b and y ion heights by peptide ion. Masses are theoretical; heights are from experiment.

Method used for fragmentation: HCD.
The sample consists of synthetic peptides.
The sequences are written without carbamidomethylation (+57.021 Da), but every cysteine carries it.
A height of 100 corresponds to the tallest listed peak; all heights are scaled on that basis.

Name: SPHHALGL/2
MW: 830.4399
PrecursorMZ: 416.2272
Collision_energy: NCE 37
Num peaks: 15
132.102 100 y1
185.092 20 b2
189.123 74 y2
230.109 25 b4²⁺
265.627 13 b5²⁺
302.207 2 y3
322.151 31 b3
350.680 1 b7²⁺
372.711 3 y7²⁺
459.210 59 b4
510.303 9 y5
530.247 49 b5
643.331 3 b6
647.362 6 y6
700.353 4 b7

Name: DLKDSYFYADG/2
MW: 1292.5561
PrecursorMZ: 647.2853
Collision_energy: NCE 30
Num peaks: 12
191.066 75 y2
229.118 13 b2
262.103 25 y3
357.213 5 b3
425.167 13 y4
472.240 21 b4
559.272 10 b5
722.336 40 b6
869.404 100 b7
1032.467 31 b8
1065.452 6 y9
1103.504 8 b9

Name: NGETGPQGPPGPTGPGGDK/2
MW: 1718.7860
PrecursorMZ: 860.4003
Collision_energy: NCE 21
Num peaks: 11
530.257 20 y6
631.305 40 y7
659.823 60 y15²⁺
684.295 40 b7
710.347 80 y16²⁺
741.316 40 b8
803.379 20 y18²⁺
979.484 100 y11
1036.506 60 y12
1261.617 20 y14
1318.639 20 y15

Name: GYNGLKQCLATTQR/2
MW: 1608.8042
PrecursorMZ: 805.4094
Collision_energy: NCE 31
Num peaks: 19
175.119 15 y1
221.092 5 b2
335.135 5 b3
392.156 25 b4
404.225 10 y3
505.273 20 y4
553.293 30 y9²⁺
576.310 25 y5
609.835 5 y10²⁺
638.346 20 y11²⁺
689.394 15 y6
695.367 35 y12²⁺
761.394 15 b7
776.899 5 y13²⁺
849.425 60 y7
977.483 100 y8
1105.578 70 y9
1218.662 10 y10
1275.684 15 y11

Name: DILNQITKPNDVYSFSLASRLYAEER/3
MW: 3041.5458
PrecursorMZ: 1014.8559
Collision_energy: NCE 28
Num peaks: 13
175.119 17 y1
229.118 17 b2
304.162 17 y2
342.202 11 b3
456.245 11 b4
584.304 22 b5
697.388 11 b6
1059.019 100 y18²⁺
1123.066 22 y19²⁺
1173.590 50 y20²⁺
1230.132 22 y21²⁺
1294.161 6 y22²⁺
1294.675 11 y11

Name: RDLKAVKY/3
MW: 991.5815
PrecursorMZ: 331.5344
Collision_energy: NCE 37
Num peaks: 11
182.081 7 y1
272.135 100 b2
292.679 6 b5²⁺
310.176 21 y2
385.219 10 b3
409.245 2 y3
480.282 2 y4
513.314 10 b4
584.352 6 b5
608.377 1 y5
683.420 1 b6

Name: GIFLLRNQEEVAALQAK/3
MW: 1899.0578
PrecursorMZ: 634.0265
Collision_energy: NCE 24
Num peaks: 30
147.113 2 y1
171.113 20 b2
218.150 5 y2
301.187 3 y6²⁺
318.181 35 b3
346.208 7 y3
350.729 5 b6²⁺
415.243 2 y8²⁺
431.265 14 b4
459.293 14 y4
471.780 5 b8²⁺
479.764 2 y9²⁺
530.330 33 y5
536.301 13 b9²⁺
600.822 35 b10²⁺
601.367 65 y6
650.356 10 b11²⁺
678.865 30 y12²⁺
685.875 6 b12²⁺
700.435 39 y7
721.394 3 b13²⁺
735.407 71 y13²⁺
791.949 56 y14²⁺
814.493 2 b7
829.478 25 y8
865.483 100 y15²⁺
942.552 4 b8
958.520 8 y9
1071.595 5 b9
1200.622 12 y11

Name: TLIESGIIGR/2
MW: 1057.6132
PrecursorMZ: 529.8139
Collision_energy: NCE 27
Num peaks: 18
175.119 1 y1
215.139 100 b2
232.140 8 y2
328.223 15 b3
345.224 8 y3
422.748 18 y8²⁺
457.266 6 b4
458.309 3 y4
479.290 2 y9²⁺
515.330 20 y5
544.298 1 b5
601.319 1 b6
602.362 58 y6
714.403 2 b7
731.405 73 y7
827.487 1 b8
844.489 79 y8
957.573 1 y9

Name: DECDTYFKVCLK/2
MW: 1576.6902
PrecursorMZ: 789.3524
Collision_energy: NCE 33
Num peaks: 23
147.113 39 y1
245.077 61 b2
260.197 34 y2
405.107 39 b3
420.228 100 y3
479.265 3 y7²⁺
519.296 71 y4
520.134 18 b4
529.789 14 y8²⁺
587.302 9 y9²⁺
621.182 29 b5
647.391 60 y5
667.318 65 y10²⁺
731.839 10 y11²⁺
784.245 12 b6
794.459 92 y6
931.314 9 b7
957.523 65 y7
1058.570 55 y8
1158.477 17 b9
1173.597 46 y9
1318.508 9 b10
1333.628 23 y10

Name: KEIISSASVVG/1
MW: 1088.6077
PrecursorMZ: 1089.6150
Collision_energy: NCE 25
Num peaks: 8
258.145 4 b2
484.313 18 b4
571.345 11 b5
658.377 12 b6
729.414 32 b7
816.446 26 b8
915.515 96 b9
1014.583 100 b10

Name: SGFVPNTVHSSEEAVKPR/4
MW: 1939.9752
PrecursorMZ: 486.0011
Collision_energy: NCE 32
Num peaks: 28
145.061 12 b2
175.119 9 y1
250.171 2 y4²⁺
272.172 27 y2
285.690 8 y5²⁺
292.129 45 b3
350.211 4 y6²⁺
380.532 4 y10³⁺
391.198 3 b4
400.267 18 y3
458.248 4 y8²⁺
485.251 6 y13³⁺
499.335 16 y4
501.764 11 y9²⁺
517.602 100 y14³⁺
550.625 7 y15³⁺
570.294 42 y10²⁺
570.372 10 y5
602.293 3 b6
619.828 8 y11²⁺
670.352 20 y12²⁺
699.415 9 y6
727.373 25 y13²⁺
775.900 36 y14²⁺
828.457 9 y7
915.489 13 y8
1002.521 20 y9
1139.580 14 y10